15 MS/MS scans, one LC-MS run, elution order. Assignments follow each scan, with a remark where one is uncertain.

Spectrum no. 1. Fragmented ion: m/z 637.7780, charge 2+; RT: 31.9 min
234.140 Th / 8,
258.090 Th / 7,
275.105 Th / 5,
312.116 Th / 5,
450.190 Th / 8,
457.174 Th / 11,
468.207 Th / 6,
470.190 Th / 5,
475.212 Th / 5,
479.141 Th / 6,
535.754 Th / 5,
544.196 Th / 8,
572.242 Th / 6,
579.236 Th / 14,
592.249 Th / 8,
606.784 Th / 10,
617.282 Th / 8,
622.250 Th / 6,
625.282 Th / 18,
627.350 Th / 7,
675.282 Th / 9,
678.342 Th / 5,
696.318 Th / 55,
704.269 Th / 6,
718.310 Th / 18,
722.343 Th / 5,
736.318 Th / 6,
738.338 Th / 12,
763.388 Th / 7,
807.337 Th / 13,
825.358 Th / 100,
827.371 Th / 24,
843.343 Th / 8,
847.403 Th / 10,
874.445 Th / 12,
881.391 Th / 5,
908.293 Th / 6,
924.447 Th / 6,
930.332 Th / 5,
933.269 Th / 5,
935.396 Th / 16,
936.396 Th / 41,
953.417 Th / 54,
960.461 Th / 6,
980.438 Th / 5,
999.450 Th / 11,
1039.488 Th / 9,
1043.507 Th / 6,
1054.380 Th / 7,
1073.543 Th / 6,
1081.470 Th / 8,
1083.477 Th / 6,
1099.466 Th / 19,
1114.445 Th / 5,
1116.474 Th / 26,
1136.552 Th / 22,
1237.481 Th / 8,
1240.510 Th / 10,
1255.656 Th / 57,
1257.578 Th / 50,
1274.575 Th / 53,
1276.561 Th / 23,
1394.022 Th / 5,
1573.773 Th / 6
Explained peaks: y2 at 234.140, b4 at 450.190, y8-H2O^2 at 468.207, internal EAM(diox)D at 479.141, b5 at 579.236, y5 at 625.282, y6 at 696.318, y7 at 825.358, y8-NH3 at 936.396, y8 at 953.417, y9 at 1116.474
Shortlist:
  SAYQEAM(diox)DISK - very likely, 85%
  none of these - long shot, 15%

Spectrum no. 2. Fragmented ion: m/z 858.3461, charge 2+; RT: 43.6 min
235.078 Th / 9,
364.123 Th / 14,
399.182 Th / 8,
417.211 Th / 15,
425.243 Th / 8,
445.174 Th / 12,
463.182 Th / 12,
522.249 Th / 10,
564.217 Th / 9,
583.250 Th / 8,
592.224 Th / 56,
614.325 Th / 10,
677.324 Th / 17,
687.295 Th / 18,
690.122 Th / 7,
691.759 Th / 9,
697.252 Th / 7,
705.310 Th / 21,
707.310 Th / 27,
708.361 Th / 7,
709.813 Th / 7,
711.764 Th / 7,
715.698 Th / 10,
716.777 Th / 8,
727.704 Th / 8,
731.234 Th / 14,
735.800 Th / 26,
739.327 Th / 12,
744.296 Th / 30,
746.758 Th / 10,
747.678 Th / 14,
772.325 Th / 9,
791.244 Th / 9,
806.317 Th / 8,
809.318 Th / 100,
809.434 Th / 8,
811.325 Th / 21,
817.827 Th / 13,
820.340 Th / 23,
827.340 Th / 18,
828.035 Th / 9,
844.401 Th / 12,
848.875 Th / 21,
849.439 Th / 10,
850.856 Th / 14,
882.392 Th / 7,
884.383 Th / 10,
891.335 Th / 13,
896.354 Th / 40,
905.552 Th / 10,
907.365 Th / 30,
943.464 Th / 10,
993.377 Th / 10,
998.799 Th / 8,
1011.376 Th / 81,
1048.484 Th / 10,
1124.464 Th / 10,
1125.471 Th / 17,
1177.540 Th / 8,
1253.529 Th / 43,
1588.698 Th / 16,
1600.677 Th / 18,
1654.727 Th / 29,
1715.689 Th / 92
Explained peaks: b4-CH4SO at 399.182, b4-H2O at 445.174, b4 at 463.182, b5 at 592.224, b6-H2O at 687.295, y11-H2O^2 at 691.759, b6 at 705.310, y12^2 at 744.296, y6 at 809.318, b7 at 820.340, y7 at 896.354, b8 at 907.365, y8-H2O at 993.377, y8 at 1011.376, y9 at 1124.464, y10 at 1253.529, y13 at 1600.677, precursor at 1715.689
Shortlist:
  DISM(ox)EIDSPENM(diox)MR - toss-up, 45%
  DISM(ox)EIDSPENMM(diox)R - toss-up, 40%
  none of these - long shot, 15%

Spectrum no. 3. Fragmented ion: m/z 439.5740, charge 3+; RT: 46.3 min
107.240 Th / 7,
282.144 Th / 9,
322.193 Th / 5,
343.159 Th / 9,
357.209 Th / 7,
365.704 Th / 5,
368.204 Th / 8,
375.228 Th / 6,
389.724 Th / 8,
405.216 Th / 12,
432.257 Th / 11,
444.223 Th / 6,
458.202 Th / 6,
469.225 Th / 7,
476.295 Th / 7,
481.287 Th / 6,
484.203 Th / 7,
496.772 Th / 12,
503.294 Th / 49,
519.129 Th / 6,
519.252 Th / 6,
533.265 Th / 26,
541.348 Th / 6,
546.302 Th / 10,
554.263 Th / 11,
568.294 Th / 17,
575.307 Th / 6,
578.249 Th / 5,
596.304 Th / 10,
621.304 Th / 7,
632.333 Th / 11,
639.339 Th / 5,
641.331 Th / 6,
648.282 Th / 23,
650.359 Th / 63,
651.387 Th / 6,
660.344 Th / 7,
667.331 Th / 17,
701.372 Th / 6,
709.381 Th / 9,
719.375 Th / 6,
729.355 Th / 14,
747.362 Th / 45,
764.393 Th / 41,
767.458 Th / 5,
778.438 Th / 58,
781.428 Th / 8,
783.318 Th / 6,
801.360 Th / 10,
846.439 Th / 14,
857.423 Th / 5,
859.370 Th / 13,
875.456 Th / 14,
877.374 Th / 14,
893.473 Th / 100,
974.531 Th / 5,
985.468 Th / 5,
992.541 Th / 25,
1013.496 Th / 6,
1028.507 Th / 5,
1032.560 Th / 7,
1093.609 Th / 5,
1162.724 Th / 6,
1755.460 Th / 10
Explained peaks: internal VDGA at 343.159, y3-H2O at 357.209, y3 at 375.228, y7^2 at 389.724, y9^2 at 496.772, y10^2 at 546.302, b7 at 596.304, a8 at 639.339, b8 at 667.331, y7 at 778.438, y8-H2O at 875.456, y8 at 893.473, y9-H2O at 974.531, y9 at 992.541
Shortlist:
  AT(-h2o)AVVDGAFKEVK - very likely, 85%
  none of these - long shot, 15%

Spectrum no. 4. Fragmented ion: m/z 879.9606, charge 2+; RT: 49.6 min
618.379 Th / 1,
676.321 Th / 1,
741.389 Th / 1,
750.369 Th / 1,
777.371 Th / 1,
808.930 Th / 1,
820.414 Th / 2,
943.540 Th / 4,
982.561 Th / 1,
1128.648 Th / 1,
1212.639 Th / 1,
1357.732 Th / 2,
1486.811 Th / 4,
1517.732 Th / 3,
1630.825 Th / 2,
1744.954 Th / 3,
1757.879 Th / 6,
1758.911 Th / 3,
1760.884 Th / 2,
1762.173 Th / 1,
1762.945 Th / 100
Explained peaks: no assignments
Shortlist: no reliable match

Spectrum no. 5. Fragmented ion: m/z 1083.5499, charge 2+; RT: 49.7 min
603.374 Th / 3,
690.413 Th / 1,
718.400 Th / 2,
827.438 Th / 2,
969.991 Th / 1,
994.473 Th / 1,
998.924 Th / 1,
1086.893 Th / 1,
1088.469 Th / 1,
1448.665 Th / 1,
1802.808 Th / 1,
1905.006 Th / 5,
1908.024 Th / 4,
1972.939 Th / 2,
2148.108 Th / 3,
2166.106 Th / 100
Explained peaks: y5 at 603.374, y6 at 718.400, y17^2 at 969.991, precursor at 2166.106
Shortlist:
  VQQLQISVDQHGDN(deam)LKNTK - toss-up, 45%
  VQQLQISVDQHGDNLKN(deam)TK - long shot, 5%
  none of these - toss-up, 50%

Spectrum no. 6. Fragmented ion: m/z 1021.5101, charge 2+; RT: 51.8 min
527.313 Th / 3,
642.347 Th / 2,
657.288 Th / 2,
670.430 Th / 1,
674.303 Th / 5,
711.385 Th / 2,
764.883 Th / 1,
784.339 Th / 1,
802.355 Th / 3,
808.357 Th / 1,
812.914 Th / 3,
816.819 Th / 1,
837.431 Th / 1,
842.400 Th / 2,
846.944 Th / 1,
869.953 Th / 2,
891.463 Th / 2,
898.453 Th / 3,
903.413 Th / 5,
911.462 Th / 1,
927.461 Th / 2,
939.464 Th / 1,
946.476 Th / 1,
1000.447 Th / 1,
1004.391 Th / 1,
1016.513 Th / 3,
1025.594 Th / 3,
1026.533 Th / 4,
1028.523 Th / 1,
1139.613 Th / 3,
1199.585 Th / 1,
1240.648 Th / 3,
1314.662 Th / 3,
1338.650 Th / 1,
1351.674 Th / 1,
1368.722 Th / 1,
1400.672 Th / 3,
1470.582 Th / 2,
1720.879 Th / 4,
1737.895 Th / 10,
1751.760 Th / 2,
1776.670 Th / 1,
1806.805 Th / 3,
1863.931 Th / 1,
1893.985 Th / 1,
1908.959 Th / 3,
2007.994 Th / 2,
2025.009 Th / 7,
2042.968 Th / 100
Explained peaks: b5 at 527.313, b6 at 642.347, y6-NH3 at 657.288, y6 at 674.303, y7 at 802.355, b14^2 at 812.914, b8 at 898.453, y8 at 903.413, b17-H2O^2 at 946.476, y9 at 1016.513, b9 at 1026.533, b10 at 1139.613, b11 at 1240.648, b12-NH3 at 1351.674, b12 at 1368.722, y12 at 1400.672, b15-NH3 at 1720.879, b15 at 1737.895
Shortlist:
  GKVEIDQQQLTQQQLN(deam)GN - toss-up, 55%
  GKVEIDQQQLTQQQLNGN(deam) - toss-up, 45%

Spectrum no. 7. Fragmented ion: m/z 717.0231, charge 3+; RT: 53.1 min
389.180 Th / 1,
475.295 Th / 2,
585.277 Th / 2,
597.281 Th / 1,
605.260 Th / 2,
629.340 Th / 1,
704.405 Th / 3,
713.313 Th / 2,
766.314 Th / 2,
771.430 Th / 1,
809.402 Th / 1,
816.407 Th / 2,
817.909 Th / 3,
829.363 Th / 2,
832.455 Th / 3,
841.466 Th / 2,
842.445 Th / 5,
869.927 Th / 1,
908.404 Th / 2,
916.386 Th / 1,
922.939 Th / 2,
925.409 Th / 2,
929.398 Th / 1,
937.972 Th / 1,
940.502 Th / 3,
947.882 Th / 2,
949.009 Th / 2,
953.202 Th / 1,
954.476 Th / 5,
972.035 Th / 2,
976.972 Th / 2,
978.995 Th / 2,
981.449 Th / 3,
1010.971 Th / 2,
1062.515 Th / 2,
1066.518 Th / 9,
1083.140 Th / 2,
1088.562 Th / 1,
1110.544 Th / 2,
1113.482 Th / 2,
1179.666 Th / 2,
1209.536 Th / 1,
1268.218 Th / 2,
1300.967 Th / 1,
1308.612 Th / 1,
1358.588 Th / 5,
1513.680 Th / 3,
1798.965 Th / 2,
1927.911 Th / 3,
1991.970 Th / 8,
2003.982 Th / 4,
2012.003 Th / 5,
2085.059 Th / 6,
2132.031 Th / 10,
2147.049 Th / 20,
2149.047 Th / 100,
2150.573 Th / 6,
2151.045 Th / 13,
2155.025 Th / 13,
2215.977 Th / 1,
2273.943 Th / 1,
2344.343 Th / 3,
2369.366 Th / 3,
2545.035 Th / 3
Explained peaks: b5-H2O at 597.281, y6 at 704.405, b14-NH3^2 at 829.363, y7 at 832.455, b7 at 841.466, y17-CH4SO^2 at 978.995, y17^2 at 1010.971, y9 at 1062.515, y10 at 1209.536, y11 at 1308.612, y17-NH3 at 2003.982
Shortlist:
  KLEDEILVM(ox)DDQNN(deam)KLSK - long shot, 30%
  KLEDEILVM(ox)DDQN(deam)NKLSK - long shot, 25%
  none of these - toss-up, 45%

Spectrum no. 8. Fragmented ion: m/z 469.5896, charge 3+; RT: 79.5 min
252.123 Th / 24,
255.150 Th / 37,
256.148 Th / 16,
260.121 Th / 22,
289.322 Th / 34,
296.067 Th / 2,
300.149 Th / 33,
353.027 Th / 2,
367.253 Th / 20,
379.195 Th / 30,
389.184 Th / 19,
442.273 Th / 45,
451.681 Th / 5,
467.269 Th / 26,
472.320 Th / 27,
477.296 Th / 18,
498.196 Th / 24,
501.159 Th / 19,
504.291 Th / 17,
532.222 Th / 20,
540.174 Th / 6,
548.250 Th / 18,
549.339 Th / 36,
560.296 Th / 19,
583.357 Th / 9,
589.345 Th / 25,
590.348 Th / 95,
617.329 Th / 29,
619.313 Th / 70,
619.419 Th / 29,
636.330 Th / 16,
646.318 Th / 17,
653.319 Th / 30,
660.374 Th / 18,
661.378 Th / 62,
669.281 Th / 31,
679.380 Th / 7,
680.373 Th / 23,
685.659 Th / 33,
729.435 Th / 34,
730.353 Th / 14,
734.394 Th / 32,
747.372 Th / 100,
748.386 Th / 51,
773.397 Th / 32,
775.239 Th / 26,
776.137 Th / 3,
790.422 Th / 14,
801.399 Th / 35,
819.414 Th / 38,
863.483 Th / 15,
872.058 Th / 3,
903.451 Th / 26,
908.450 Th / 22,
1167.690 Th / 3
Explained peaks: y4 at 442.273, b4 at 504.291, y5 at 589.345, b5 at 619.313, y6 at 660.374, b6-NH3 at 730.353, b6 at 747.372, b7-NH3 at 801.399, y8 at 903.451
Shortlist:
  SRLFDQAFGLPR - likely, 70%
  none of these - long shot, 30%

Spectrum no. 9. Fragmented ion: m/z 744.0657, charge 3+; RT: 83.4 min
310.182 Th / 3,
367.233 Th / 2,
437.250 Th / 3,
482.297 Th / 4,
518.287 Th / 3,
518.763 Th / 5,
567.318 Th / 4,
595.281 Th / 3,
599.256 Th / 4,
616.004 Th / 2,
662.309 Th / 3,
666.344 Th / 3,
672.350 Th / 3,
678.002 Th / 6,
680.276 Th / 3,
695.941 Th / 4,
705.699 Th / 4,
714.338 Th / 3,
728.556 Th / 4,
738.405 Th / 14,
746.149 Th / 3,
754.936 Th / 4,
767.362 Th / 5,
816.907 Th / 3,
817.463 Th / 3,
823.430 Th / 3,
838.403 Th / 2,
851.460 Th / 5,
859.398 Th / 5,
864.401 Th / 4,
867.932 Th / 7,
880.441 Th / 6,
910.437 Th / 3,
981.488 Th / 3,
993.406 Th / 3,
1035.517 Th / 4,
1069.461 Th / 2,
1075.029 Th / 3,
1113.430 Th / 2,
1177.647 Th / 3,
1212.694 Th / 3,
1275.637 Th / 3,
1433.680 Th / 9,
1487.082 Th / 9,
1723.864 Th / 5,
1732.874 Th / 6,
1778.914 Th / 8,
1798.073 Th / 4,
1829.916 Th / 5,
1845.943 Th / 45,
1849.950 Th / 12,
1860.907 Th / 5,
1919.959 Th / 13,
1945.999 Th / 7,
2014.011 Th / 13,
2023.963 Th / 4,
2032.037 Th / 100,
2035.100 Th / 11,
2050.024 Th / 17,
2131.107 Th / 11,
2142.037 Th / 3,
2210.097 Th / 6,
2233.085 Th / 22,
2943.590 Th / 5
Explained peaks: y2 at 310.182, b4-H2O at 367.233, internal TVVH at 437.250, y8-NH3^2 at 518.763, y4 at 567.318, precursor-NH3^3 at 738.405, b15-H2O^2 at 823.430, y7 at 851.460, y8-H2O at 1035.517, b11 at 1177.647, y11 at 1433.680, y14 at 1732.874, y15 at 1845.943, y17-H2O at 2014.011, y17 at 2032.037, y18 at 2131.107
Shortlist:
  VVSVLTVVHQDW(ox)LNGKEYK - toss-up, 55%
  none of these - toss-up, 45%

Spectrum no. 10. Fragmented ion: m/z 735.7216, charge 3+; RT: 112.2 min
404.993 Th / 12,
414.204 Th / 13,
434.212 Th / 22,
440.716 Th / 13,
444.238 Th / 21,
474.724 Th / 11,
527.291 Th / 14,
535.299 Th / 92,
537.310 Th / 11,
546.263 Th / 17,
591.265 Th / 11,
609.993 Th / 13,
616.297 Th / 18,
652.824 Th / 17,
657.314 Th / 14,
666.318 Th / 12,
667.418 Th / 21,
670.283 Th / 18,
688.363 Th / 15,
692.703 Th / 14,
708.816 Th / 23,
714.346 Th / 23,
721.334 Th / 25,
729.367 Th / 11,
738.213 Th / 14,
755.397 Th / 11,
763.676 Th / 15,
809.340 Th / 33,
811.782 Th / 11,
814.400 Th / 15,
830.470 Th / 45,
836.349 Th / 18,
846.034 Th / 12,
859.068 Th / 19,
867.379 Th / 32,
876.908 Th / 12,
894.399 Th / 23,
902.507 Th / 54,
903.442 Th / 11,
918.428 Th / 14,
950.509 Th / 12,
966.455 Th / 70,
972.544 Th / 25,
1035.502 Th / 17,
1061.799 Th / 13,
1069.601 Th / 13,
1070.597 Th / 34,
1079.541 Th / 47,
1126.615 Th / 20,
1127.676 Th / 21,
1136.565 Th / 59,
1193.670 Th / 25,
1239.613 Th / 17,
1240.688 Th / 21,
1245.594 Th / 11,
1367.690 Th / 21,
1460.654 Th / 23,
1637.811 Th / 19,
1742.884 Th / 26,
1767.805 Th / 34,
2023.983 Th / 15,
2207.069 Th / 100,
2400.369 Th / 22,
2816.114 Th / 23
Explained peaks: b4 at 444.238, b8-H2O^2 at 474.724, y10^2 at 535.299, b12^2 at 652.824, y6 at 667.418, b13^2 at 688.363, y7 at 830.470, b7 at 867.379, b8 at 966.455, y9 at 972.544, y10 at 1069.601, b9 at 1079.541, y11 at 1126.615, b10 at 1136.565
Shortlist:
  SDKLFEM(ox)VLGPAAYNVPLPK - very likely, 90%

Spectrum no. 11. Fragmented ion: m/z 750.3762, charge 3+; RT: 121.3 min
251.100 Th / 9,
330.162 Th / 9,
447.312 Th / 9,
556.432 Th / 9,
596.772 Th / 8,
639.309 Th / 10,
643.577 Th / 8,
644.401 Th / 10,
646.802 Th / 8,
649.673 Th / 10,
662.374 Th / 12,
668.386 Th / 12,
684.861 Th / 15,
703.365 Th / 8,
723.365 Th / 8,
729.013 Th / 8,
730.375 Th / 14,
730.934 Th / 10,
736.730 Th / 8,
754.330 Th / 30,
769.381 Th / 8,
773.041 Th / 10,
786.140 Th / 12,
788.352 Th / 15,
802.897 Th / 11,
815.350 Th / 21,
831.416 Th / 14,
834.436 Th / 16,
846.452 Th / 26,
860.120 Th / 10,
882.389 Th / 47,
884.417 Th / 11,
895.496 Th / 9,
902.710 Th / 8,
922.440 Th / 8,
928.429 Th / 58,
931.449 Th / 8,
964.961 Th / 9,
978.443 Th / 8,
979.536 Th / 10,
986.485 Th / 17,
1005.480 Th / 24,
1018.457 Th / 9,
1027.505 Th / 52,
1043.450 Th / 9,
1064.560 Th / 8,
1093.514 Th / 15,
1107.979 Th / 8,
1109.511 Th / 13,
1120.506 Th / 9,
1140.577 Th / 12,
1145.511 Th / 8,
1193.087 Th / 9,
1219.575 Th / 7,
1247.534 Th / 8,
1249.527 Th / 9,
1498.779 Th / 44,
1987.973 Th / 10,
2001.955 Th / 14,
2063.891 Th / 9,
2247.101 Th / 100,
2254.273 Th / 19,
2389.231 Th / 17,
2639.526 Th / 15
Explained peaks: y5 at 639.309, y6 at 754.330, b7 at 815.350, y7 at 882.389, b8 at 928.429, y8-NH3 at 978.443, b9 at 1027.505, y9 at 1109.511, b10 at 1140.577
Shortlist:
  IYLTADNLVLNLQDESFTR plus an aluminium ion in place of three protons (+23.958 Da), site not determined - toss-up, 40%
  none of these - toss-up, 60%

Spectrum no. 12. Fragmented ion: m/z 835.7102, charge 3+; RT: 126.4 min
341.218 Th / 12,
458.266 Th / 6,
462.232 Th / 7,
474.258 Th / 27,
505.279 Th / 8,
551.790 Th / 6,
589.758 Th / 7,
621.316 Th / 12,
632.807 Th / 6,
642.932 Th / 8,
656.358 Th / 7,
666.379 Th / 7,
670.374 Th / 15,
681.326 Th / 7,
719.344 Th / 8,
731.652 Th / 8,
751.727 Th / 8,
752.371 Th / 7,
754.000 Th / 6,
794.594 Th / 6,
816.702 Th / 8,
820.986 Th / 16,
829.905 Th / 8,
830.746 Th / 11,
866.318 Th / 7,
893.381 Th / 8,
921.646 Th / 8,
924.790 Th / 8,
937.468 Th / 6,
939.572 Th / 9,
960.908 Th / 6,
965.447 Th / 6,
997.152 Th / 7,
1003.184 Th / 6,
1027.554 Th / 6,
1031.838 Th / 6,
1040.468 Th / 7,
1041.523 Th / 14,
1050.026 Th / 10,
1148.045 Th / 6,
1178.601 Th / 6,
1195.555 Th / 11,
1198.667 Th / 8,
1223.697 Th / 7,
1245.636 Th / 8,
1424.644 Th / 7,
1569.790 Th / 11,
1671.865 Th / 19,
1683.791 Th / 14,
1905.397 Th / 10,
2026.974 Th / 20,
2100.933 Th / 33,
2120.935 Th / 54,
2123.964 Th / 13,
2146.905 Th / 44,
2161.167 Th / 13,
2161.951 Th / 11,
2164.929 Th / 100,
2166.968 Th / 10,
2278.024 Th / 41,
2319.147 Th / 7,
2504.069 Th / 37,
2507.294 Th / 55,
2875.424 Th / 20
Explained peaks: no assignments
Shortlist: not identified

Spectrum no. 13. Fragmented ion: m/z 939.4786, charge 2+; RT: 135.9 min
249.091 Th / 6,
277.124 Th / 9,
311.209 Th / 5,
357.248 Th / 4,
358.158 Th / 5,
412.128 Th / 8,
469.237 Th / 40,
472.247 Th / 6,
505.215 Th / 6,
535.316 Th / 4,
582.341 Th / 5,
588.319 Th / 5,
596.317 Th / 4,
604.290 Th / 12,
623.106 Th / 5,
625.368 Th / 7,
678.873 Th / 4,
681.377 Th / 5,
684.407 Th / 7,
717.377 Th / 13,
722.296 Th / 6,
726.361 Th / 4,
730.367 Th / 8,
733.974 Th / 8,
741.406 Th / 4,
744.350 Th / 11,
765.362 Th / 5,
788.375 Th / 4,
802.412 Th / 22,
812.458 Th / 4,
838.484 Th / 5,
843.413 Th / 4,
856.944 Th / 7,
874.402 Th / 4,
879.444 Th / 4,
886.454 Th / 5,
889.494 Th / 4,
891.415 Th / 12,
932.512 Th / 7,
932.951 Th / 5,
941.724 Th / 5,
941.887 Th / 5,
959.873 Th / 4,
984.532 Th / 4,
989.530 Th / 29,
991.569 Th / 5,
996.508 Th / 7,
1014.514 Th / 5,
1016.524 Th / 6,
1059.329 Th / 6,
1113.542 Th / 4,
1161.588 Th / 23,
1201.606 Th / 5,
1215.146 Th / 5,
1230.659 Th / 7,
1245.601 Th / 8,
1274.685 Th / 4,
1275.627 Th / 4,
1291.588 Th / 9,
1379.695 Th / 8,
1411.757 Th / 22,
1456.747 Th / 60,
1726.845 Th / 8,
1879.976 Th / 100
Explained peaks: y3 at 357.248, b3 at 358.158, b5 at 604.290, b6 at 717.377, y7 at 741.406, y8 at 812.458, y9-H2O at 996.508, y9 at 1014.514, y10 at 1161.588, y11 at 1274.685
Shortlist:
  EDLVFIFW(ox)APESAPLK - toss-up, 40%
  none of these - toss-up, 60%

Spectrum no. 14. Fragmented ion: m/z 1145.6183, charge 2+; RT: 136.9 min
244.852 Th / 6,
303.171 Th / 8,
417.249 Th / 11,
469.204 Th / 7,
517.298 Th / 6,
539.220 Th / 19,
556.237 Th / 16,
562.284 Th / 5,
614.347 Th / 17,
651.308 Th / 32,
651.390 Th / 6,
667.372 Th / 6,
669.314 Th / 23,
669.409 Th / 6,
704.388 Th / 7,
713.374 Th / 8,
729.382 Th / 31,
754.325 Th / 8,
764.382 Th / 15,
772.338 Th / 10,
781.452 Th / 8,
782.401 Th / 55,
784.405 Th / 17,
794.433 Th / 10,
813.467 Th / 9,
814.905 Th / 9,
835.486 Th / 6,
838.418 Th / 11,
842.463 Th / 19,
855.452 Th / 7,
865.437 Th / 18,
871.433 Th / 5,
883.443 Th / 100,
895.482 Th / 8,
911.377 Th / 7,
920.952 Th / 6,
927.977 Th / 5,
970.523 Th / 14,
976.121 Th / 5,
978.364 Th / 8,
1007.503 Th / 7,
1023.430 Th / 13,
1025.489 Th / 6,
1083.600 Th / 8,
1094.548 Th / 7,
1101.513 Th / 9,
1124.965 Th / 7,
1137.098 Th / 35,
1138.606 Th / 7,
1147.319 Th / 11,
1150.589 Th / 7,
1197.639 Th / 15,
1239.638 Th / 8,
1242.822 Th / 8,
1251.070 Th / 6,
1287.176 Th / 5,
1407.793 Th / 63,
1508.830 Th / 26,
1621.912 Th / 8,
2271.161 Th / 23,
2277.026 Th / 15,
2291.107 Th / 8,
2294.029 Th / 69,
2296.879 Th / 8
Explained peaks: no assignments
Shortlist: no confident match

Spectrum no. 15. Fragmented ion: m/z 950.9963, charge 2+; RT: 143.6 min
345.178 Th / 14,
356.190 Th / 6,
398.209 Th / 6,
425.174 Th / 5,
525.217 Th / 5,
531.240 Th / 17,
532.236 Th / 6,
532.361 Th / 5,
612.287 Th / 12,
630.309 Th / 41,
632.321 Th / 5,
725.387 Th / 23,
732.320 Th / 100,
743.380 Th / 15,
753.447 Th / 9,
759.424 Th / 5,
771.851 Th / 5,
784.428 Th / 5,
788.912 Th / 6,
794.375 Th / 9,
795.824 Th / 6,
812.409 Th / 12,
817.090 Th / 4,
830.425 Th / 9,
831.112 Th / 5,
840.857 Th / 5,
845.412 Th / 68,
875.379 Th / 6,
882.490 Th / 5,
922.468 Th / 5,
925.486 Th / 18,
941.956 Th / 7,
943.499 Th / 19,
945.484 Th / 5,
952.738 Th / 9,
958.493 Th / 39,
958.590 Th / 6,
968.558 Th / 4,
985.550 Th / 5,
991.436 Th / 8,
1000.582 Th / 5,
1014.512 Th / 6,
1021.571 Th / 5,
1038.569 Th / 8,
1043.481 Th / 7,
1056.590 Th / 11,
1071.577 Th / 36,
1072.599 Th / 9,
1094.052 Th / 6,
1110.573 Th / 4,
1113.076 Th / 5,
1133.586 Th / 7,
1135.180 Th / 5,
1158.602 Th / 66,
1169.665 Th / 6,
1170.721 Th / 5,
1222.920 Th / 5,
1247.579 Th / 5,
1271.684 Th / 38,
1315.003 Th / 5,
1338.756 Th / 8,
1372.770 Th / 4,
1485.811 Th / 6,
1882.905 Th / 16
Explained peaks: b4 at 345.178, b5-H2O at 398.209, b6 at 531.240, b7-H2O at 612.287, b7 at 630.309, b8-H2O at 725.387, y8 at 732.320, b8 at 743.380, b9-H2O at 812.409, b9 at 830.425, y9 at 845.412, b10-H2O at 925.486, b10 at 943.499, y10 at 958.493, b11-H2O at 1038.569, b11 at 1056.590, y11 at 1071.577, y12 at 1158.602, b12 at 1169.665, y13 at 1271.684, y15 at 1485.811
Shortlist:
  SSVAADVISLLLN(deam)GDGGVGR - likely, 75%
  none of these - long shot, 25%

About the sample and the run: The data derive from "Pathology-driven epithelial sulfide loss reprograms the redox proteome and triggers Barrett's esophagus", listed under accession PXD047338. Sample origin: Homo sapiens. The sample: material: esophageal biopsy. The digestion used trypsin. Source instrument: timsTOF Pro 2.